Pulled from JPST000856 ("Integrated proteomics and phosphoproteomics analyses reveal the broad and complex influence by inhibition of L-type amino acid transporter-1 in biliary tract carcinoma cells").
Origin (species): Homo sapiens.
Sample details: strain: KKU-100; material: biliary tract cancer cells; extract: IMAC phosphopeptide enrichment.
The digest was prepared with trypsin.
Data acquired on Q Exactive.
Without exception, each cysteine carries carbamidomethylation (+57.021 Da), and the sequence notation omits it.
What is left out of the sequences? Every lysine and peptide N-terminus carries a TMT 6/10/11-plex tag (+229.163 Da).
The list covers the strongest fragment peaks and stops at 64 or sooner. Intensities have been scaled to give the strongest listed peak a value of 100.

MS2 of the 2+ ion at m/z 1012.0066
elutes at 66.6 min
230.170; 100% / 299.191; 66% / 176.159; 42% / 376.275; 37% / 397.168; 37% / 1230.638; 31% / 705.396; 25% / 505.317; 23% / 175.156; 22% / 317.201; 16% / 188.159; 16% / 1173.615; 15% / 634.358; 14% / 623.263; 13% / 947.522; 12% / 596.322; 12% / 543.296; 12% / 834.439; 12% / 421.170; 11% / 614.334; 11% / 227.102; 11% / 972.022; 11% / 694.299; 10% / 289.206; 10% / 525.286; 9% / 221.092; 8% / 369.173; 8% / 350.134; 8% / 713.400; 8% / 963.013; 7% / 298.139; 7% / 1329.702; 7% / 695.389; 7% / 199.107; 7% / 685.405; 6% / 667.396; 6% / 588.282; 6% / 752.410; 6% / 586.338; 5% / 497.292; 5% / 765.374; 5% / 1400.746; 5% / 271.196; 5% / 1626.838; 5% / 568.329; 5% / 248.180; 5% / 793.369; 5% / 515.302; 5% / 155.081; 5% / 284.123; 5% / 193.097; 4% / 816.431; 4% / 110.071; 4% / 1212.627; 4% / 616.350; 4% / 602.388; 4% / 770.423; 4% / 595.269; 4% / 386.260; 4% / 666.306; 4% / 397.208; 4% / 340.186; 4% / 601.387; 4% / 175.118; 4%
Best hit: S(ph)PEAVGPELEAEEK
Assignment confidence: 0.99
Elemental formula: C79[13C]8H142N17[15N]2O33P
Intensity explained: 59%
Cleavages seen: 11 of 13
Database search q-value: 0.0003
Protein match: PWWP domain-containing protein 2A (PWWP2A, Q96N64)
Location: 81-94
Species: Homo sapiens
Stretches of unproven order: P2-E3, P7-E8
What each peak is: 230.170 = intact tag, 376.275 = y1, 397.168 = b1, 1230.638 = y9, 705.396 = y4, 505.317 = y2, 1173.615 = y8, 634.358 = y3, 623.263 = b3, 947.522 = y6, 596.322 = b4-H3PO4, 834.439 = y5, 227.102 = int. PE, 694.299 = b4, 525.286 = b3-H3PO4, 369.173 = a1, 963.013 = parent-H3PO4++, 298.139 = int. PEA, 1329.702 = y10, 695.389 = b5-H3PO4, 199.107 = int. PE-CO, 752.410 = b6-H3PO4, 765.374 = a5, 1400.746 = y11, 1626.838 = y13, 793.369 = b5, 155.081 = int. GP, 284.123 = int. GPE, 816.431 = y5-H2O, 1212.627 = y9-H2O, 616.350 = y3-H2O, 595.269 = a3, 666.306 = a4, 397.208 = int. PEAV, 340.186 = int. PEL